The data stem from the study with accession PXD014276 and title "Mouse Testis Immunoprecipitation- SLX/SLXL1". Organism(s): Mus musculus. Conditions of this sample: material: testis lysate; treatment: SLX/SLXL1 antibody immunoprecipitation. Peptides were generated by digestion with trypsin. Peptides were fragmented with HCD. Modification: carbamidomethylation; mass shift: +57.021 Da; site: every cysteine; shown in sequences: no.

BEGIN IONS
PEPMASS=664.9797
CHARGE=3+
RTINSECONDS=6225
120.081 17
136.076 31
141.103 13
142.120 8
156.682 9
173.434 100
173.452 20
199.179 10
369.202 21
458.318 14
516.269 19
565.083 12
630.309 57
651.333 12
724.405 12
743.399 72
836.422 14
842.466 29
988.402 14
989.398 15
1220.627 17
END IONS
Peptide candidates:
1. APSWSDESGAYVLNFHGR [90%]
Calculated mass: 1991.9126 Da | Error: +2.3 ppm | Explained intensity: 59% | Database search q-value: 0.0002 | Neutral mass: 1991.917 Da
Annotated peaks:
y3 369.20
y4 516.27
y5 630.31
y6 743.40
y7 842.47
y11 1220.63
b10 988.40
a2 141.10
imm. F 120.08
imm. Y 136.08
b10 iso1 989.40